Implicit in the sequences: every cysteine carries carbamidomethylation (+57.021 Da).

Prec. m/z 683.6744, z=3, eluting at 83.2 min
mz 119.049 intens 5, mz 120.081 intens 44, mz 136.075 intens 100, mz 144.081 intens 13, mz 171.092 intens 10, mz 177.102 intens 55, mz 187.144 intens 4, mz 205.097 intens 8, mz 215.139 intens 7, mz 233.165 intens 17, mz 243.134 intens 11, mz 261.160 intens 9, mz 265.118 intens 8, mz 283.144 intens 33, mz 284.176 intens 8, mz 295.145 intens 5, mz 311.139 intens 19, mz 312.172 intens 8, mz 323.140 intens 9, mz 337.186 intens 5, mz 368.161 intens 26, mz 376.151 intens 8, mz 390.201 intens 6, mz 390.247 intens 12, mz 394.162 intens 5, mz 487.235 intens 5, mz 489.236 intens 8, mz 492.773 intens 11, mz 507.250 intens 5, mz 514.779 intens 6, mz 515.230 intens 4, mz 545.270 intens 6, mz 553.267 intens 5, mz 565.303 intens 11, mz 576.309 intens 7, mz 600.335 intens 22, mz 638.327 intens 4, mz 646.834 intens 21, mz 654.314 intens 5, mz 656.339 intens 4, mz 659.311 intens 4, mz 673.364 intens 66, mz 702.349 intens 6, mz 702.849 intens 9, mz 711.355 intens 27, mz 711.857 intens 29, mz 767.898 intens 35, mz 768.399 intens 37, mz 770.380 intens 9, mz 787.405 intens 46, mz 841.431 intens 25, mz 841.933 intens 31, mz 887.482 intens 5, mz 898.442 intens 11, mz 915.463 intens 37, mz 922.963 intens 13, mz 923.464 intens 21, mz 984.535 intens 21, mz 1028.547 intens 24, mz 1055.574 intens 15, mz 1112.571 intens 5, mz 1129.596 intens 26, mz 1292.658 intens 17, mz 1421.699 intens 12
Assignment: GFYFIEYTLQNPGESRK
Confidence: very strong, 99%
Competing matches: none
Formula: C95H137N23O28
Mass error: +0.5 ppm
Share of listed intensity explained: 85%
Bonds covered: 12 of 16
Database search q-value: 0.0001
From protein: PsbP domain-containing protein 3 (KIW84_050260, A0A9D4WJ57)
Position in protein: 180-196
Protein's organism: Pisum sativum
Measured neutral mass: 2048.001 Da
Order not shown by the fragments: G1-F2, G13-E14, S15-K17
Explained peaks:
mz 119.049 intens 5 = n/a, mz 120.081 intens 44 = immonium F, mz 136.075 intens 100 = immonium Y, mz 144.081 intens 13 = n/a, mz 171.092 intens 10 = n/a, mz 177.102 intens 55 = a2, mz 187.144 intens 4 = internal TL-CO, mz 205.097 intens 8 = b2, mz 215.139 intens 7 = internal TL, mz 233.165 intens 17 = internal FI-CO, mz 243.134 intens 11 = internal IE, mz 261.160 intens 9 = internal FI, mz 265.118 intens 8 = internal YT, mz 283.144 intens 33 = internal FY-CO, mz 284.176 intens 8 = n/a, mz 295.145 intens 5 = n/a, mz 311.139 intens 19 = internal FY, mz 312.172 intens 8 = n/a, mz 323.140 intens 9 = n/a, mz 337.186 intens 5 = y6(2+), mz 368.161 intens 26 = b3, mz 376.151 intens 8 = internal EYT-H2O, mz 390.201 intens 6 = internal FIE, mz 390.247 intens 12 = y3, mz 394.162 intens 5 = internal EYT, mz 487.235 intens 5 = a4, mz 489.236 intens 8 = n/a, mz 492.773 intens 11 = n/a, mz 507.250 intens 5 = n/a, mz 514.779 intens 6 = y9(2+), mz 515.230 intens 4 = b4, mz 545.270 intens 6 = n/a, mz 553.267 intens 5 = internal YFIE, mz 565.303 intens 11 = y10(2+), mz 576.309 intens 7 = y5, mz 600.335 intens 22 = n/a, mz 638.327 intens 4 = y11-NH3(2+), mz 646.834 intens 21 = y11(2+), mz 654.314 intens 5 = n/a, mz 656.339 intens 4 = y6-NH3, mz 659.311 intens 4 = n/a, mz 673.364 intens 66 = y6, mz 702.349 intens 6 = y12-H2O(2+), mz 702.849 intens 9 = y12-H2O(2+) isotope, mz 711.355 intens 27 = y12(2+), mz 711.857 intens 29 = y12(2+) isotope, mz 767.898 intens 35 = y13(2+), mz 768.399 intens 37 = y13(2+) isotope, mz 770.380 intens 9 = y7-NH3, mz 787.405 intens 46 = y7, mz 841.431 intens 25 = y14(2+), mz 841.933 intens 31 = y14(2+) isotope, mz 887.482 intens 5 = n/a, mz 898.442 intens 11 = y8-NH3, mz 915.463 intens 37 = y8, mz 922.963 intens 13 = y15(2+), mz 923.464 intens 21 = y15(2+) isotope, mz 984.535 intens 21 = n/a, mz 1028.547 intens 24 = y9, mz 1055.574 intens 15 = n/a, mz 1112.571 intens 5 = y10-NH3, mz 1129.596 intens 26 = y10, mz 1292.658 intens 17 = y11, mz 1421.699 intens 12 = y12

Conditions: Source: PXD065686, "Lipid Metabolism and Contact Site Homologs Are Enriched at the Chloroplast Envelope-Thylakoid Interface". Source organism: Lathyrus oleraceus. The digesting enzyme was trypsin. Instrument for these spectra: Orbitrap Eclipse.